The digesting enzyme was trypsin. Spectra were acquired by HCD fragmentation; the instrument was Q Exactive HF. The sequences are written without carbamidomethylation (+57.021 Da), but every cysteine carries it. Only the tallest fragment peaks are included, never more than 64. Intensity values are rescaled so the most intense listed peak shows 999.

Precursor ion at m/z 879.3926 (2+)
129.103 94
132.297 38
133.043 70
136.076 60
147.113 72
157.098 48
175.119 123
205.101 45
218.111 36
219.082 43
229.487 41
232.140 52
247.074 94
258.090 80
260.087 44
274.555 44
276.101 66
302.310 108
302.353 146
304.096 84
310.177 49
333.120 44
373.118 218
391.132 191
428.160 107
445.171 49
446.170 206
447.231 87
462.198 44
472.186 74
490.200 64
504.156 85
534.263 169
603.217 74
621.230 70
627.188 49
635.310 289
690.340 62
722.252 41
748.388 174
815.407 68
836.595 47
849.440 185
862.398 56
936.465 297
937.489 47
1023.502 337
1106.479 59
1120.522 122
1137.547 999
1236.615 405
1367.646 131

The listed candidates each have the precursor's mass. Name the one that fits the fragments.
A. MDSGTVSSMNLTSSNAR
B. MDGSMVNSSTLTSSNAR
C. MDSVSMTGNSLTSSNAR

Candidate B: MDGSMVNSSTLTSSNAR.

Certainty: very high
Peak annotations:
y1+: 175.119
y4+: 447.231
y5+: 534.263
y6+: 635.310
y7+: 748.388
y8+: 849.440
y9+: 936.465
y10+: 1023.502
y11+: 1137.547
y12+: 1236.615
y13+: 1367.646
b2+: 247.074
b3+: 304.096
b4+: 391.132
b6+: 621.230
y11-NH3+: 1120.522
b4-H2O+: 373.118
b5-H2O+: 504.156
b6-H2O+: 603.217
a2+: 219.082
a3+: 276.101
int(DGS): 260.087